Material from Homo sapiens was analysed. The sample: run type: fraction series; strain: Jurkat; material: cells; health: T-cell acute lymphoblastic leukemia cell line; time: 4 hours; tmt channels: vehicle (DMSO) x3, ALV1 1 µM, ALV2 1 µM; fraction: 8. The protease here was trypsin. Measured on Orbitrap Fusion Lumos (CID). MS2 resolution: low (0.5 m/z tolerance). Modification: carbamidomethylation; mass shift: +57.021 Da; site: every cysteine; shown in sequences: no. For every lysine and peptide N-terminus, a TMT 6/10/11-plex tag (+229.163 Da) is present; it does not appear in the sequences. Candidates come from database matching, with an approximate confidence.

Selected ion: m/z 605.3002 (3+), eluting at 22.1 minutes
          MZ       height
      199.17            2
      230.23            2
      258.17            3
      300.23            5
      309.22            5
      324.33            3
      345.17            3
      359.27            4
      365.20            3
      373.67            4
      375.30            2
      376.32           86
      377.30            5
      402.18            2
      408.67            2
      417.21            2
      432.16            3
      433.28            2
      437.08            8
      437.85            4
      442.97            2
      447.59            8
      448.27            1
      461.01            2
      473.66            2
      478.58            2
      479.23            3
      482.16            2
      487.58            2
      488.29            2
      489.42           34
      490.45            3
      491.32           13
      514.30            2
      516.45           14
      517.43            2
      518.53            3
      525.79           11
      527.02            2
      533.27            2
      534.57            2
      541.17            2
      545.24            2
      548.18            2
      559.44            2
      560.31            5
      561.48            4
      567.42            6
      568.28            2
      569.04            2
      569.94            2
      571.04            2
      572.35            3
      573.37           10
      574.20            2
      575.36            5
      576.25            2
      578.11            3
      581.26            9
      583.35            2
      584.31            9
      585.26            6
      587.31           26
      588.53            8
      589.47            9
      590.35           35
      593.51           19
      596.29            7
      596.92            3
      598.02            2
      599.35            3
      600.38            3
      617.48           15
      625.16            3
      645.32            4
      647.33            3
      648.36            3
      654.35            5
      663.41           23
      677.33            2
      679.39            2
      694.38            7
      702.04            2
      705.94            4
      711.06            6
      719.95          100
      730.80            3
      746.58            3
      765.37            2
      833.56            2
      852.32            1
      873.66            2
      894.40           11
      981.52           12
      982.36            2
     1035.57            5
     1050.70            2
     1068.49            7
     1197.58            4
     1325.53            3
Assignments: 376.32 = y(1), 489.42 = y(2), 617.48 = y(3), 309.22 = y(3)²⁺, 746.58 = y(4), 833.56 = y(5), 765.37 = b(4), 894.40 = b(5), 447.59 = b(5)²⁺, 981.52 = b(6), 491.32 = b(6)²⁺, 1068.49 = b(7), 1197.58 = b(8), 1325.53 = b(9), 663.41 = b(9)²⁺, 719.95 = b(10)²⁺, 359.27 = y(1)-NH3, 516.45 = y(7)-H2O²⁺, 587.31 = b(3)-H2O, 590.35 = b(8)-H2O²⁺, 654.35 = b(9)-H2O²⁺, 377.30 = y(1)+i, 490.45 = y(2)+i, 982.36 = b(6)+i
Likeliest peptide: TNCCESSEQIK - firm
Calculated monoisotopic mass: 1812.8752 Da
Backbone bonds with an ion: 7 of 10
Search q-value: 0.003
Taxon: Homo sapiens